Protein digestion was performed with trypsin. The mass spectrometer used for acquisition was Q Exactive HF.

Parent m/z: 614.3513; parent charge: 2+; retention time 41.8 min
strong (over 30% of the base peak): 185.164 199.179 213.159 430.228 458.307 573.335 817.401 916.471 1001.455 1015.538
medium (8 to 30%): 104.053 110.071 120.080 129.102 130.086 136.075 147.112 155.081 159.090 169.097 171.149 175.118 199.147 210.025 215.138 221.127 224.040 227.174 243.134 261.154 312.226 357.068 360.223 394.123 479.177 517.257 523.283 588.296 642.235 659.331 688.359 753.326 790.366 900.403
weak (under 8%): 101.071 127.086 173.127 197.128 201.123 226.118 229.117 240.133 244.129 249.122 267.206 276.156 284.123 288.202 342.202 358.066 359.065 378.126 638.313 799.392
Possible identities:
* VLVVEDN(deam)GLLR	firm, 99%
Modified residues: deamidation on N7 | Elemental formula: C54H94N14O18 | Calculated monoisotopic mass: 1226.6871 Da | Explained intensity: 52% | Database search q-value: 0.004 | Residues the ladder does not order: V1-L2, G8-L9
Fragment assignments: 175.118 (y1); 288.202 (y2); 458.307 (y4); 573.335 (y5); 688.359 (y6); 817.401 (y7); 916.471 (y8); 1015.538 (y9); 213.159 (b2); 312.226 (b3); 799.392 (y7-H2O); 185.164 (a2); 199.179 (internal-LL-CO); 201.123 (internal-VE-CO); 227.174 (internal-LL); 229.117 (internal-VE)